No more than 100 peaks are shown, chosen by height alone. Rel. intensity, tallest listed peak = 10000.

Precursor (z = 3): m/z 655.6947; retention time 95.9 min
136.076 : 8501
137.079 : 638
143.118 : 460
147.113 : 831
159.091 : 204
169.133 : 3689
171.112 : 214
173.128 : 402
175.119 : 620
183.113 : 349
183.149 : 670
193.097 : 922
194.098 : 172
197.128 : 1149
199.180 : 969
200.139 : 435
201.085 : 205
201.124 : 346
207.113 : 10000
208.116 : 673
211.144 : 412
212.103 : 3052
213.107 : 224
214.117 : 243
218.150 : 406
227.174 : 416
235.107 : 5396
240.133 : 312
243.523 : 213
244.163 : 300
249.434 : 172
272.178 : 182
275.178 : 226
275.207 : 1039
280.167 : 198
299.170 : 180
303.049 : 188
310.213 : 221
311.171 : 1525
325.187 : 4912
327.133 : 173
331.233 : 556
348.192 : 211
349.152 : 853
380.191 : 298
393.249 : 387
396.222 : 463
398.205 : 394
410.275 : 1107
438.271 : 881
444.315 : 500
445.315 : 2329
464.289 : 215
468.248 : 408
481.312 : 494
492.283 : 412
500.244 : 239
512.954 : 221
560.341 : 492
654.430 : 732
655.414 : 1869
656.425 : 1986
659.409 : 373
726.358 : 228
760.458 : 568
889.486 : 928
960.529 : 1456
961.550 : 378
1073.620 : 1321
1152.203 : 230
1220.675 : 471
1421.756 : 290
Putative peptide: AYLPVNSFLAETVDGIKK
Match confidence: confident, 99%
Also possible: nothing close
Modifications: none; Elemental formula: C91H145N21O27; Calculated monoisotopic mass: 1964.0619 Da; Intensity explained: 63%; Bond coverage: 12 of 17; From protein: Ribosomal protein L11 methyltransferase (prmA, A0A0B6ACR7); Species: Priestia megaterium; Precursor neutral mass: 1964.062 Da
Fragment matches: 136.076 imm(Y), 137.079 imm(Y) isotope, 143.118 internal GI-CO, 147.113 y1, 169.133 internal PV-CO, 171.112 internal GI, 173.128 internal TV-CO, 183.113 internal TV-H2O, 183.149 internal LP-CO, 197.128 internal PV, 201.085 internal AE, 201.124 internal TV, 207.113 a2, 208.116 a2 isotope, 211.144 internal LP, 214.117 internal VN, 235.107 b2, 275.207 y2, 310.213 internal LPV, 311.171 internal PVN, 348.192 b3, 349.152 internal NSF, 398.205 internal PVNS, 445.315 y4, 560.341 y5, 659.409 y6, 760.458 y7, 960.529 y9, 1073.620 y10, 1220.675 y11, 1421.756 y13

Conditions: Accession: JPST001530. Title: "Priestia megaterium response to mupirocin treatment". The sample derives from Priestia megaterium NBRC 15308 = ATCC 14581. Recorded for this sample: strain: NBRC 15308 (ATCC 14581). Enzyme used for proteolysis: trypsin. Mass spectrometer: Q Exactive.